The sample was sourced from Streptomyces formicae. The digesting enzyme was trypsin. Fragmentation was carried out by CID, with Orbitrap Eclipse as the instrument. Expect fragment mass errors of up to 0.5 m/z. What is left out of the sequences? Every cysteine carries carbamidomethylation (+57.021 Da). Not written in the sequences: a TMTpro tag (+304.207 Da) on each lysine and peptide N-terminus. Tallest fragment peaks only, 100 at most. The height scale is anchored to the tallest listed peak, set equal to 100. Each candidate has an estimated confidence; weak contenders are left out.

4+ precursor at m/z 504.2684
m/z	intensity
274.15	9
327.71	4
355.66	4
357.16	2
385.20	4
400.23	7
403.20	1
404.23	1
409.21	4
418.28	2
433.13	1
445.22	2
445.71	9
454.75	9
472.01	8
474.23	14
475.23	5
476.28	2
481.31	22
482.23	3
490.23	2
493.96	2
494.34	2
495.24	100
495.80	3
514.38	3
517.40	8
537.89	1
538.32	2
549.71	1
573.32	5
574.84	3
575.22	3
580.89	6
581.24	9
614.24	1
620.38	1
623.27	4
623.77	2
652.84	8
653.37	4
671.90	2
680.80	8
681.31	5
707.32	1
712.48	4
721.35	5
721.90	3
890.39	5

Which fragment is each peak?
274.15 -> y2 | 474.23 -> y4 | 573.32 -> y5 | 623.27 -> y10++ | 680.80 -> y11++ | 418.28 -> b1 | 517.40 -> b2 | 327.71 -> b3++ | 652.84 -> b8++ | 721.35 -> b9++ | 481.31 -> b9+++ | 581.24 -> b12+++ | 475.23 -> y4 iso1

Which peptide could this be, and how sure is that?
LVHDFCLDHVAEVR (prob. 99%)

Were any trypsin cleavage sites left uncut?
No missed sites.

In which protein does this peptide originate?
Xanthine-guanine phosphoribosyltransferase (KY5_4219, A0A291QCL4), residues 107 to 120.

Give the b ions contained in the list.
b1, b2, b3, b8, b9 and b12.

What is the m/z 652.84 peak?
It is b8++ at m/z 652.84: the first 8 residues (LVHDFCLD), charge 2+.